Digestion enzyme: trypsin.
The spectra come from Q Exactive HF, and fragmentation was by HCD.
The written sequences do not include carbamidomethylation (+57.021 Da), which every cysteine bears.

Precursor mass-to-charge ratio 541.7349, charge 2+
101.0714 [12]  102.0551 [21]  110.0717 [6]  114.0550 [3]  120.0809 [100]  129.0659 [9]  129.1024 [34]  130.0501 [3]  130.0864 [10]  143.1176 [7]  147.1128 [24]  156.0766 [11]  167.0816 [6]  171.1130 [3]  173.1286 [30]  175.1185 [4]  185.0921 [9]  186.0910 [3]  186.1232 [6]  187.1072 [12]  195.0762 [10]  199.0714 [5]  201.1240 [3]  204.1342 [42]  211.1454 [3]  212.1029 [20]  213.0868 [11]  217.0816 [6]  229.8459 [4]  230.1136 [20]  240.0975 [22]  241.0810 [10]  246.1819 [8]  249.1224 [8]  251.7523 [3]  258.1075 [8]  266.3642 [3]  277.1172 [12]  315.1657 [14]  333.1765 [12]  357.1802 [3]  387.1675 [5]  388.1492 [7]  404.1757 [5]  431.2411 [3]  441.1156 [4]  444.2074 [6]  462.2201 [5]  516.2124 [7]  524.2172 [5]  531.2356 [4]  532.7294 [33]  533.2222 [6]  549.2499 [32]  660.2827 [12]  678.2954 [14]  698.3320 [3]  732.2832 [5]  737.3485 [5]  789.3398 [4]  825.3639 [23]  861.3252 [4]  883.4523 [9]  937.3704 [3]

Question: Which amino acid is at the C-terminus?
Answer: Lysine, i.e. K.

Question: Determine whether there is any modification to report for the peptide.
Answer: The answer is no.

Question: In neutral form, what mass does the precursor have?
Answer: 1081.455 Da [(m/z − 1.00728) × 2].

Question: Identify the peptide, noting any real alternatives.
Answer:
- QEFESEEGK 0.99

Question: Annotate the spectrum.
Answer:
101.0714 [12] [a1]  102.0551 [21] [Imm-E]  110.0717 [6] [?]  114.0550 [3] [?]  120.0809 [100] [Imm-F]  129.0659 [9] [?]  129.1024 [34] [y1-H2O]  130.0501 [3] [?]  130.0864 [10] [y1-NH3]  143.1176 [7] [?]  147.1128 [24] [y1]  156.0766 [11] [?]  167.0816 [6] [?]  171.1130 [3] [?]  173.1286 [30] [?]  175.1185 [4] [?]  185.0921 [9] [?]  186.0910 [3] [?]  186.1232 [6] [y2-H2O]  187.1072 [12] [y2-NH3]  195.0762 [10] [?]  199.0714 [5] [internal ES-H2O]  201.1240 [3] [?]  204.1342 [42] [y2]  211.1454 [3] [?]  212.1029 [20] [?]  213.0868 [11] [?]  217.0816 [6] [internal ES]  229.8459 [4] [?]  230.1136 [20] [a2]  240.0975 [22] [b2-H2O]  241.0810 [10] [b2-NH3]  246.1819 [8] [?]  249.1224 [8] [internal EF-CO]  251.7523 [3] [?]  258.1075 [8] [b2]  266.3642 [3] [?]  277.1172 [12] [internal EF]  315.1657 [14] [y3-H2O]  333.1765 [12] [y3]  357.1802 [3] [?]  387.1675 [5] [b3-H2O]  388.1492 [7] [b3-NH3]  404.1757 [5] [y7-H2O^2]  431.2411 [3] [?]  441.1156 [4] [?]  444.2074 [6] [y4-H2O]  462.2201 [5] [y4]  516.2124 [7] [b4-H2O]  524.2172 [5] [?]  531.2356 [4] [y5-H2O]  532.7294 [33] [precursor-H2O^2]  533.2222 [6] [precursor-NH3^2]  549.2499 [32] [y5]  660.2827 [12] [y6-H2O]  678.2954 [14] [y6]  698.3320 [3] [?]  732.2832 [5] [b6-H2O]  737.3485 [5] [?]  789.3398 [4] [?]  825.3639 [23] [y7]  861.3252 [4] [b7-H2O]  883.4523 [9] [?]  937.3704 [3] [y8-NH3]

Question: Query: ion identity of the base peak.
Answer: It is Imm-F at m/z 120.0809: the immonium ion of phenylalanine.

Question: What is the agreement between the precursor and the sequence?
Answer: By calculation the m/z is 541.7355, which means an error of -1.0 ppm.

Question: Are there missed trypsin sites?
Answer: It has none.

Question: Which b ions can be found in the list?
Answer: b2.